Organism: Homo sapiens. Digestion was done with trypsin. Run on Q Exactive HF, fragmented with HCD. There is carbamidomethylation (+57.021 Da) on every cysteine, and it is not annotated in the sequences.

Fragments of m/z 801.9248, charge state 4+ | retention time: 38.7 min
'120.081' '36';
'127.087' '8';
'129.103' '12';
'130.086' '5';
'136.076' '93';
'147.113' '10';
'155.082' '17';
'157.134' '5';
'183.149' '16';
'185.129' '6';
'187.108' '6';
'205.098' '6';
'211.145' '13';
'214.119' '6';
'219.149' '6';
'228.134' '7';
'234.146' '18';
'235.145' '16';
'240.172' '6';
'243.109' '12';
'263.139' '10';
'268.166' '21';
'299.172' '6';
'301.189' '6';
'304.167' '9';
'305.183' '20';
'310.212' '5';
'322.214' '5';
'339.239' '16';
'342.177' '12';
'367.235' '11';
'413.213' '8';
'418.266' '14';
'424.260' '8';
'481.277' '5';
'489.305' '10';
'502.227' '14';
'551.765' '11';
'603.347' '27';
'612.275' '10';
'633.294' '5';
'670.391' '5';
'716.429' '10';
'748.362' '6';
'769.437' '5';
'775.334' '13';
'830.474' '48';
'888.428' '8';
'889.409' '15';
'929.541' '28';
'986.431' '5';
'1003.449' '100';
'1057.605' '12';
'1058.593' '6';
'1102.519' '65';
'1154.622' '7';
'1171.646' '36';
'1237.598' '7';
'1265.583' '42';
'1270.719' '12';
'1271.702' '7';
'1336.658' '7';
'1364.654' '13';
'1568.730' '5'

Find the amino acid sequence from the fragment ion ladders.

In neutral form, the 4+ precursor at m/z 801.9248 has a mass of 3203.670 Da.

y series, C-terminal end first, starting from the mass of water plus a proton (19.018):
y1 147.113: +128.095 = K
y2 234.146: +87.033 = S
y3 305.183: +71.037 = A
y4 418.266: +113.083 = L/I
y5 489.305: +71.039 = A
y6 603.347: +114.042 = N
y7 716.429: +113.082 = L/I
y8 830.474: +114.045 = N
y9 929.541: +99.067 = V
y10 1057.605: +128.064 = Q
y11 1171.646: +114.041 = N
y12 1270.719: +99.073 = V
Taking the last y ion from MH+ leaves 1933.96 = a gap that this step does not resolve

b series | from N-terminus | start H+ (1.007):
b(n) 612.275: +611.268 = a gap that this step does not resolve
b(n) 775.334: +163.059 = Y
b(n) 888.428: +113.094 = L/I
b(n) 1003.449: +115.021 = D
b(n) 1102.519: +99.070 = V
b(n) 1265.583: +163.064 = Y
b(n) 1364.654: +99.071 = V
b(n) 1568.730: +204.076 = a gap, perhaps F + G, or G + M(+15.99)

Joining the ladders at b 1568.730 and y 1270.719: 366.24 = a gap that this step does not resolve

These steps get as far as {611.268}YLDVYV{204.076}{366.24}VNQVNLNALASK, leaving the gaps open. Mass does not tell L from I, so L stands for either.

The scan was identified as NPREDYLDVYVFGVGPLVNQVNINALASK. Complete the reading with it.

- NPRED: calculated 611.266, observed 611.268
- FG: calculated 204.090, observed 204.076
- VGPL: calculated 366.227, observed 366.24
Its calculated mass is 3203.662 Da, and the precursor gives 3203.670.

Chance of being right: 99%
Fragment matches: 147.113 = y1, 234.146 = y2, 305.183 = y3, 418.266 = y4, 489.305 = y5, 603.347 = y6, 716.429 = y7, 830.474 = y8, 929.541 = y9, 1057.605 = y10, 1171.646 = y11, 1270.719 = y12, 769.437 = y15++, 612.275 = b5, 775.334 = b6, 888.428 = b7, 1003.449 = b8, 502.227 = b8++, 1102.519 = b9, 551.765 = b9++, 1265.583 = b10, 633.294 = b10++, 1364.654 = b11, 1568.730 = b13, 129.103 = y1-H2O, 130.086 = y1-NH3, 1154.622 = y11-NH3, 986.431 = b8-NH3, 1336.658 = a11, 127.087 = internal-GP-CO, 155.082 = internal-GP, 157.134 = internal-AL-CO, 183.149 = internal-PL-CO, 185.129 = internal-AL, 205.098 = internal-FG, 211.145 = internal-PL, 214.119 = internal-VN, 228.134 = internal-QV, 235.145 = internal-VY-CO, 243.109 = internal-NQ, 263.139 = internal-VY, 268.166 = internal-GPL, 299.172 = internal-INA, 304.167 = internal-VFG, 310.212 = internal-PLV, 342.177 = internal-VNQ, 367.235 = internal-VGPL, 413.213 = internal-NINA, 424.260 = internal-PLVN, 120.081 = F immonium, 136.076 = Y immonium